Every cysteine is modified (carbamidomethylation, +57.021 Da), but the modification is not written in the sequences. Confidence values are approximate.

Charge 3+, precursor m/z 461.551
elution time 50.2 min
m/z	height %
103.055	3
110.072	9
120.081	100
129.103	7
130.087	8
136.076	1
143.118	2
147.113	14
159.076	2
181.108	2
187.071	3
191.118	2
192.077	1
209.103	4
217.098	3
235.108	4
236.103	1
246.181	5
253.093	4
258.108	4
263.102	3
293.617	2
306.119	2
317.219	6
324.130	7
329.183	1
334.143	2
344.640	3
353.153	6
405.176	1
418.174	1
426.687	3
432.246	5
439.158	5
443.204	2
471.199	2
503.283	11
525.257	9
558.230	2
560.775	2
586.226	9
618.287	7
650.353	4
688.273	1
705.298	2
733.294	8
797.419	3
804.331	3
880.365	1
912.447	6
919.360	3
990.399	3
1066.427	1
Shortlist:
1. FDAHDFFADAVK - 0.99
Elemental formula: C65H87N15O19
Theoretical neutral mass: 1381.6303 Da
Share of listed intensity explained: 87%
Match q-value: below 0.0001
Protein match: UDP-N-acetylmuramoyl-tripeptide--D-alanyl-D-alanine ligase (murF, A0A6L9JIL8)
Precursor neutral mass: 1381.631 Da
Stretches of unproven order: none
Matched peaks: y1 +K 147.11 | y2 +V 246.18 | y3 +A 317.22 | y4 +D 432.25 | y5 +A 503.28 | y6 +F 650.35 | y7 +F 797.42 | y8 +D 912.45 | y9²⁺ +H 525.26 | y10²⁺ +A 560.78 | y11²⁺ +D 618.29 | b2 +FD 263.10 | b3 +A 334.14 | b4 +H 471.20 | b4²⁺ 236.10 | b5 +D 586.23 | b5²⁺ 293.62 | b6 +F 733.29 | b7 +F 880.37 | b9 +AD 1066.43 | y1-H2O 129.10 | y1-NH3 130.09 | a2 235.11 | a4 443.20 | a5 558.23 | a6 705.30 | internal DA-CO 159.08 | internal AH-CO 181.11 | internal DA 187.07 | internal AH 209.10 | internal HD 253.09 | internal ADA 258.11 | internal DAH 324.13 | internal FADA 405.18 | internal DAHD 439.16 | imm H 110.07 | imm F 120.08

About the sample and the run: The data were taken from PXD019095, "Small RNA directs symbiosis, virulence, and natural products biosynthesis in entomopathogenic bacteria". The biological material was derived from Photorhabdus laumondii. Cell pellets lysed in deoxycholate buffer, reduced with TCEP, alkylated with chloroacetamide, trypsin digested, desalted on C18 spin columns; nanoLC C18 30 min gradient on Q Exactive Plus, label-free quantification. Protein digestion was performed with trypsin.